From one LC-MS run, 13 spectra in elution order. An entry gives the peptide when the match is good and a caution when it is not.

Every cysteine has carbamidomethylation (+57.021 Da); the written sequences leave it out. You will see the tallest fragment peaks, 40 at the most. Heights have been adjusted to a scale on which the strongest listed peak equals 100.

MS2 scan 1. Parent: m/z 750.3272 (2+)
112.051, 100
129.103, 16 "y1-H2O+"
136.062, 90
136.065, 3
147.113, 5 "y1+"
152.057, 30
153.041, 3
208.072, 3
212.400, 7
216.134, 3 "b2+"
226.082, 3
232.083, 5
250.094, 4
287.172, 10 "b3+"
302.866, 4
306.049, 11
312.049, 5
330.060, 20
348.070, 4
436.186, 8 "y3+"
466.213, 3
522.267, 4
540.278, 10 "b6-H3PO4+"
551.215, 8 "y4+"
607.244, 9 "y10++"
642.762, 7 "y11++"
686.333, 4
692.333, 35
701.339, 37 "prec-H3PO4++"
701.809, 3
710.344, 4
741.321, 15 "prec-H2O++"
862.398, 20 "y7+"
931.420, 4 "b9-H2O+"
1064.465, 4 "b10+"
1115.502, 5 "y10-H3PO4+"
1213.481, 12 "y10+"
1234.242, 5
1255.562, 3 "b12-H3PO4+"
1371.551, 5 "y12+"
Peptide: KSAPSS[Phospho]PTLDCEK [0.98]
Mass error: +1.6 ppm | Explained intensity: 34% | Neutral mass: 1498.640 Da | Order not shown by the fragments: P4-S6, P7-L9, C11-E12

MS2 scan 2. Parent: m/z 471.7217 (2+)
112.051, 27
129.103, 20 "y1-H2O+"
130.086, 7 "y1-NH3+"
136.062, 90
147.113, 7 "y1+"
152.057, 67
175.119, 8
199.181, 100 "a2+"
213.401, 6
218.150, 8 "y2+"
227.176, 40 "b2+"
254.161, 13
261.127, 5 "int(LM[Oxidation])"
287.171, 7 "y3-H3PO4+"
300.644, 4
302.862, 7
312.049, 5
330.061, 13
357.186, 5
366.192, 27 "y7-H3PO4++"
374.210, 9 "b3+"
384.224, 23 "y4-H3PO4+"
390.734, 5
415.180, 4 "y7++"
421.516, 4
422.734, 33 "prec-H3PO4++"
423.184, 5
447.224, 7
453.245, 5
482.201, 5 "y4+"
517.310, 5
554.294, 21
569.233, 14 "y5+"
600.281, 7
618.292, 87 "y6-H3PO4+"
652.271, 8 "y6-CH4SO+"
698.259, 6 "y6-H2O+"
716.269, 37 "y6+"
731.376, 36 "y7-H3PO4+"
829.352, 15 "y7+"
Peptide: ILM[Oxidation]SPS[Phospho]AK [0.98]
Mass error: -0.5 ppm | Explained intensity: 62% | Neutral mass: 941.429 Da | Order not shown by the fragments: P5-S6

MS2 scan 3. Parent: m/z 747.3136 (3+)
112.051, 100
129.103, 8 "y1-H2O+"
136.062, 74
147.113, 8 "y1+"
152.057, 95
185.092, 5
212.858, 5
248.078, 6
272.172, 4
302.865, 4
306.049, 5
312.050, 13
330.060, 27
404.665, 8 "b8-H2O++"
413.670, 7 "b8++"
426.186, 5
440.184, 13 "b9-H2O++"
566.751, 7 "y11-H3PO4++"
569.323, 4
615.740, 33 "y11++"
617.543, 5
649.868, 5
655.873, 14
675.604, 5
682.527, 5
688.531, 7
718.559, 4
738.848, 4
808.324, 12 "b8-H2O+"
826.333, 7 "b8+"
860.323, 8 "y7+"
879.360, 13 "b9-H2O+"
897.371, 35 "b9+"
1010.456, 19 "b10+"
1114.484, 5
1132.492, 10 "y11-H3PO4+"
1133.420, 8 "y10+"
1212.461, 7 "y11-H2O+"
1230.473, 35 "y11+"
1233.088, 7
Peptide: AHSENEGTALPSADSCTS[Phospho]PTK [0.60]; else AHSENEGTALPSADS[Phospho]CTSPTK [0.10]; else AHSENEGTALPSADSCT[Phospho]SPTK [0.10]; else AHSENEGTALPSADSCTSPT[Phospho]K [0.05]
Too few site-determining ions to place the modification firmly.
Neutral mass: 2238.919 Da

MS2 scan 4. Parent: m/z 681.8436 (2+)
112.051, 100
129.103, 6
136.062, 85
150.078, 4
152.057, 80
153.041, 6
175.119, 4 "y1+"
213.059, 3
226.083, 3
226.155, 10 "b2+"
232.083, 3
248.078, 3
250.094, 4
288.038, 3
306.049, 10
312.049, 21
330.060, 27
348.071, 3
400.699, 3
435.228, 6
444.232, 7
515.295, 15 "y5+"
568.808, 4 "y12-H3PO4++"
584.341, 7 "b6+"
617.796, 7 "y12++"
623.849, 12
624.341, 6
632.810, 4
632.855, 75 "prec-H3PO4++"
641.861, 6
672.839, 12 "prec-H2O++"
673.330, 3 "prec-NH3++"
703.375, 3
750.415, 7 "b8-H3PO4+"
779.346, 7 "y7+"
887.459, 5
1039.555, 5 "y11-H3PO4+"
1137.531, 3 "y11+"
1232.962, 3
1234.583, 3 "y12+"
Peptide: KPTGSLPS[Phospho]PSGVR [0.90]
Mass error: +1.6 ppm | Explained intensity: 28% | Neutral mass: 1361.673 Da | Order not shown by the fragments: T3-L6, P7-S8, P9-V12

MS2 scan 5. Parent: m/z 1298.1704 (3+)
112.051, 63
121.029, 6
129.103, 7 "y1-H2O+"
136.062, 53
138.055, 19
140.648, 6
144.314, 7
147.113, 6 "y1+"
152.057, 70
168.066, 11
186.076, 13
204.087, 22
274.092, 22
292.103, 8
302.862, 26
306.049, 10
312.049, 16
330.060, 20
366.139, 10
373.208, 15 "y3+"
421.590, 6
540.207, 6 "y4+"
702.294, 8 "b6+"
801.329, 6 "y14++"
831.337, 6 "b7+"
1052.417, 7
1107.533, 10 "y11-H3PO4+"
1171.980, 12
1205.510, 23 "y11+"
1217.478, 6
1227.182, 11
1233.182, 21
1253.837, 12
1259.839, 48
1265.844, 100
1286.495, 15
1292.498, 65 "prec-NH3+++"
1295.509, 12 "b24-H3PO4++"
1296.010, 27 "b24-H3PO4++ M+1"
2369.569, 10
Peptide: EEEGKEEEGGEEEEAEGGEEETKS[Phospho]PPAEEAAS[Phospho]PEK [0.55]; else EEEGKEEEGGEEEEAEGGEEET[Phospho]KSPPAEEAAS[Phospho]PEK [0.05]
Too few site-determining ions to place the modification firmly.
Neutral mass: 3891.489 Da

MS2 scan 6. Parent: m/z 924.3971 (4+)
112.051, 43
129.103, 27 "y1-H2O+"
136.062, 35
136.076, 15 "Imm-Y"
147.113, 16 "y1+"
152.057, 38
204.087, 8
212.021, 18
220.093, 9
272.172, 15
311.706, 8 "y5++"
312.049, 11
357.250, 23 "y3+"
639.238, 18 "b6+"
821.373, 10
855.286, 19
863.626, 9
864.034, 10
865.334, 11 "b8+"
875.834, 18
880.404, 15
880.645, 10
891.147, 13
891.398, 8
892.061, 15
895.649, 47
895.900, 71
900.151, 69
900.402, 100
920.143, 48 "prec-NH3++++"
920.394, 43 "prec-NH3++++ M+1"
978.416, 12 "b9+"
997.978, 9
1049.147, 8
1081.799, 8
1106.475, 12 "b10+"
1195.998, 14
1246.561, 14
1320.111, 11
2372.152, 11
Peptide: EDAHADPEIQPMKEDDGTFGEY[Phospho]SDAEDHKPLK [0.40]; else EDAHADPEIQPMKEDDGTFGEYS[Phospho]DAEDHKPLK [0.15]; else EDAHADPEIQPMKEDDGT[Phospho]FGEYSDAEDHKPLK [0.05]
Too few site-determining ions to place the modification firmly.
Neutral mass: 3693.559 Da

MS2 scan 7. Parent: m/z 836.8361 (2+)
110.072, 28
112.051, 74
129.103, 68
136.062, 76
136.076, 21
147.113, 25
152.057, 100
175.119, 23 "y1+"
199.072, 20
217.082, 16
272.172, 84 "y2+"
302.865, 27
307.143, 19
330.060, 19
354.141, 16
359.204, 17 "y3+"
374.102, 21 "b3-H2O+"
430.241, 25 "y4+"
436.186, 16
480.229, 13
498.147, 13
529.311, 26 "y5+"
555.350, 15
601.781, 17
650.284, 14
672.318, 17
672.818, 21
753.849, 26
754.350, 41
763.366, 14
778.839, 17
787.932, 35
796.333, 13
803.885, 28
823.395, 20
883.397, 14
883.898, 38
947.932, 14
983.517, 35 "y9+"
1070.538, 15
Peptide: EM[Oxidation]DMS[Phospho]PEEVVASPR [0.50]; else EMDM[Oxidation]S[Phospho]PEEVVASPR [0.40]
Too few site-determining ions to place the modification firmly.
Neutral mass: 1671.658 Da

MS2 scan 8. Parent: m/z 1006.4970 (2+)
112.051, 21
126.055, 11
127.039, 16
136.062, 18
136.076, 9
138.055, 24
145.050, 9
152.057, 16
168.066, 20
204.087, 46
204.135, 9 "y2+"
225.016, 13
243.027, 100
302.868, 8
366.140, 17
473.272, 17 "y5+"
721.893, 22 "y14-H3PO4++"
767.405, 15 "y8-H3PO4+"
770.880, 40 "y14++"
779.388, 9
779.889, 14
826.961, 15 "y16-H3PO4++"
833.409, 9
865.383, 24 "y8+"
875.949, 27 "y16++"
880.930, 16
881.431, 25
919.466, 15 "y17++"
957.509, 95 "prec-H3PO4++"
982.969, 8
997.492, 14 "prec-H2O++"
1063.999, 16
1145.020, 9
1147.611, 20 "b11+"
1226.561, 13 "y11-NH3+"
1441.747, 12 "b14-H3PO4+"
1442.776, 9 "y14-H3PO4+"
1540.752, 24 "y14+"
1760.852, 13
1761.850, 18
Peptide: SSSPLPTVQLHPQS[Phospho]PTAGK [0.90]
Mass error: +0.9 ppm | Explained intensity: 44% | Neutral mass: 2010.979 Da | Order not shown by the fragments: P4-L5, P6-H11, P12-S14, P15-A17, G18-K19

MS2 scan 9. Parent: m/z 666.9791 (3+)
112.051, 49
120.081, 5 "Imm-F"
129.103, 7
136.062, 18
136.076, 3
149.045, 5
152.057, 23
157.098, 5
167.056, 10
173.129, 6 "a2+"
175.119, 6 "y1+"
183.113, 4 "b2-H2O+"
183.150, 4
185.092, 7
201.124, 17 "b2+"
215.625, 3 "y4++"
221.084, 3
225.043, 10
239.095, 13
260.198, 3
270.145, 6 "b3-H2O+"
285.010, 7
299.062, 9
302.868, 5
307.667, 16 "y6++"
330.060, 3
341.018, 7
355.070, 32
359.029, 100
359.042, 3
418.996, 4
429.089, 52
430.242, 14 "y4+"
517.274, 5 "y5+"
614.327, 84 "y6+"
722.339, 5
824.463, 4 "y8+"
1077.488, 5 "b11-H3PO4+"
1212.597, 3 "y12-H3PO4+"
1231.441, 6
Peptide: ISSVSSQFS[Phospho]DGPIPSPSAR [0.60]; else ISS[Phospho]VSSQFSDGPIPSPSAR [0.10]; else ISSVSS[Phospho]QFSDGPIPSPSAR [0.10]; else ISSVS[Phospho]SQFSDGPIPSPSAR [0.10]
Too few site-determining ions to place the modification firmly.
Neutral mass: 1997.915 Da

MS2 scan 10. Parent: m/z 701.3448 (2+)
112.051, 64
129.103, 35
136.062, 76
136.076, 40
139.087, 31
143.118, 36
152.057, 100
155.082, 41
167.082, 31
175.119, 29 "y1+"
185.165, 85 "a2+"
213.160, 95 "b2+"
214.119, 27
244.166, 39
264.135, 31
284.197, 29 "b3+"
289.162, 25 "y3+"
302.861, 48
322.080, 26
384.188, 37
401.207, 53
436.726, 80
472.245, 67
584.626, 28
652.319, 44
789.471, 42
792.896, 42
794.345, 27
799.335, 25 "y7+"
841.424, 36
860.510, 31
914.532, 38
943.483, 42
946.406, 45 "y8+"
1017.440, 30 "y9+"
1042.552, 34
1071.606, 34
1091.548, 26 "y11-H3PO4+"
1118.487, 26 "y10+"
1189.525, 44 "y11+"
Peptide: VLATAFDT[Phospho]TLGGR [0.55]; else VLATAFDTT[Phospho]LGGR [0.45]
Too few site-determining ions to place the modification firmly.
Neutral mass: 1400.675 Da

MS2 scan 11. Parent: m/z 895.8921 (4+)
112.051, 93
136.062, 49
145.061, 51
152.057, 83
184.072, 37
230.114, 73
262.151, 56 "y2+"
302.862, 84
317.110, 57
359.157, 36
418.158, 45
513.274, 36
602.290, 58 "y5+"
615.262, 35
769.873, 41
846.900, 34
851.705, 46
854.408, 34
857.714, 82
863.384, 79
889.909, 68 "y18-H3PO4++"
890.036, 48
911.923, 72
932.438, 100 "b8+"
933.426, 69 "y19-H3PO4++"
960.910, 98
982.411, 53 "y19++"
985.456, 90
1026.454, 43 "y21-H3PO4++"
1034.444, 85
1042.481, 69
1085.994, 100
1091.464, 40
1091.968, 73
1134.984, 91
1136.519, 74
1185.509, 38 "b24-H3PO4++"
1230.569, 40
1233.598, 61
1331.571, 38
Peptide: LFGQEELDPDSLSDASGS[Phospho]DGGRGPEPGVEPQDSR [0.60]
Neutral mass: 3579.539 Da

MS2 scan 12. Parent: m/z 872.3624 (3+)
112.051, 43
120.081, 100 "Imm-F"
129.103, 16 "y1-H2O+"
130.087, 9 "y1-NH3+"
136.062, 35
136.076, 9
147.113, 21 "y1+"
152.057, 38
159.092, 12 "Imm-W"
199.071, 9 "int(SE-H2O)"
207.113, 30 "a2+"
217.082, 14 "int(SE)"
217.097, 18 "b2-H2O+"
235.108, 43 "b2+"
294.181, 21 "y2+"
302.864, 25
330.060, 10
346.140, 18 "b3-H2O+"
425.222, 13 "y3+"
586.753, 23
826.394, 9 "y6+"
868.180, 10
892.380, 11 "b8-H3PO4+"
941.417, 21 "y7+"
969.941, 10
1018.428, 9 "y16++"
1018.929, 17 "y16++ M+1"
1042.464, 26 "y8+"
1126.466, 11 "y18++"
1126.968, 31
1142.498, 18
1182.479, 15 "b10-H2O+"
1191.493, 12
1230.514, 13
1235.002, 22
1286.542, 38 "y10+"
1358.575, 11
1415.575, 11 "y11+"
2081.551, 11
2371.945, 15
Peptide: FSESESRS[Phospho]PLEDETDNTWMFK [0.80]; else FSESES[Phospho]RSPLEDETDNTWMFK [0.15]
Too few site-determining ions to place the modification firmly.
Neutral mass: 2614.065 Da

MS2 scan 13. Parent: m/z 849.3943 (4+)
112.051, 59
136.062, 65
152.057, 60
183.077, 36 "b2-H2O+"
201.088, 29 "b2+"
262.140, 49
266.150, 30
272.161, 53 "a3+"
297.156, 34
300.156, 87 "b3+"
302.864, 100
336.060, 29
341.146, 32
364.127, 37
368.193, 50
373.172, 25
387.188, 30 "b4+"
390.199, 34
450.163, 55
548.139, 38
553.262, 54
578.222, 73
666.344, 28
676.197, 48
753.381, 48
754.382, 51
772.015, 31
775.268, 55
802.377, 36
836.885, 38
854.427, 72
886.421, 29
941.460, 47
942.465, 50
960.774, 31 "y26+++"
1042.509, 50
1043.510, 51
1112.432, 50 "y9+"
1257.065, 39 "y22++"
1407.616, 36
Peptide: [Acetyl]-SAVSQPQAAPSPLEKS[Phospho]PSTAILCNTCGNVCK [0.25]; else [Acetyl]-SAVSQPQAAPS[Phospho]PLEKSPSTAILCNTCGNVCK [0.25]; else [Acetyl]-SAVSQPQAAPSPLEKSPS[Phospho]TAILCNTCGNVCK [0.05]
Too few site-determining ions to place the modification firmly.
Neutral mass: 3393.548 Da

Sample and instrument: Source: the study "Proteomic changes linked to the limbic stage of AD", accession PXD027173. Derived from Homo sapiens. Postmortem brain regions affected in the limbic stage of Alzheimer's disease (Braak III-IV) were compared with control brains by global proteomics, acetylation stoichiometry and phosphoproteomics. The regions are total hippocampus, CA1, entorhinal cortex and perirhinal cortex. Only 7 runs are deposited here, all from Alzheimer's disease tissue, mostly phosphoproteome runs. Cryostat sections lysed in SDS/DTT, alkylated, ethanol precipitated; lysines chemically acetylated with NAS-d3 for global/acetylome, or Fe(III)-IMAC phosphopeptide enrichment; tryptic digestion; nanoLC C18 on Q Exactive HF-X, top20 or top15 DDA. Sample details: material: brain tissue, entorhinal cortex; clinical group: Alzheimer's disease (Braak stage III-IV); extract: Fe(III)-IMAC phosphopeptide enrichment. The proteins had been digested by trypsin. The method of fragmentation was HCD.